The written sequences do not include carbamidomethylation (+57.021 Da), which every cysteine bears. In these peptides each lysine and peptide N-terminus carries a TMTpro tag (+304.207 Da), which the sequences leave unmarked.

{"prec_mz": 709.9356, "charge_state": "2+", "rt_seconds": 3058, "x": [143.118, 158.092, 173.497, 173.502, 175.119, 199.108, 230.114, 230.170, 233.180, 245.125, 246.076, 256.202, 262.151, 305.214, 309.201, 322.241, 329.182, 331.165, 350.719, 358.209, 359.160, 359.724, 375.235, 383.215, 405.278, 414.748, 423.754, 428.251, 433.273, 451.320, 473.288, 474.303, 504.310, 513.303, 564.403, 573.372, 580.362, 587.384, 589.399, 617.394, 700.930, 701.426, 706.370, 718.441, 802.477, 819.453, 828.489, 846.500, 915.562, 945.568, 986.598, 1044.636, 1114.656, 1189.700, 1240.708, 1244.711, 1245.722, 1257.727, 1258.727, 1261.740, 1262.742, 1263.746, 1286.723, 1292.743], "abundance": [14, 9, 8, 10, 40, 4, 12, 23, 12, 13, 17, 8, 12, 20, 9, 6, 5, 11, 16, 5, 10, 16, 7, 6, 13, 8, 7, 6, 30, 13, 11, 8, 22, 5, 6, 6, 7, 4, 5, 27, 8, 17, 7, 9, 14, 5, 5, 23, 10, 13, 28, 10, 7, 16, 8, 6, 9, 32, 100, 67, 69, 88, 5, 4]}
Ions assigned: 175.12 (y1) | 262.15 (y2) | 375.24 (y3) | 474.30 (y4) | 573.37 (y5) | 701.43 (y6) | 802.48 (y7) | 915.56 (y8) | 986.60 (y9) | 433.27 (b1) | 504.31 (b2) | 617.39 (b3) | 718.44 (b4) | 846.50 (b5) | 945.57 (b6) | 1044.64 (b7) | 158.09 (y1-NH3) | 245.13 (y2-NH3) | 358.21 (y3-NH3) | 828.49 (b5-H2O) | 405.28 (a1) | 589.40 (a3) | 700.93 (parent-H2O++) | 329.18 (internal TQV) | 428.25 (internal TQVV) | 305.21 (tag ion)
Best match: QAITQVVISR, near certain, 99%
PTMs: only the fixed ones
Elemental formula: C56[13C]7H112N16[15N]2O18
Mass error: -0.8 ppm
Bond coverage: 9 of 9
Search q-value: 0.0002
From protein: Sideroflexin-1 (Sfxn1, Q63965)
Protein positions: 224-233
Organism: Rattus norvegicus
Order taken from the database: none

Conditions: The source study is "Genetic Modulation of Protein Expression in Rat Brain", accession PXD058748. This sample is of Rattus norvegicus origin. Recorded for this sample: material: whole brain. Enzyme used for proteolysis: trypsin. The spectra come from Orbitrap Fusion, and fragmentation was by HCD.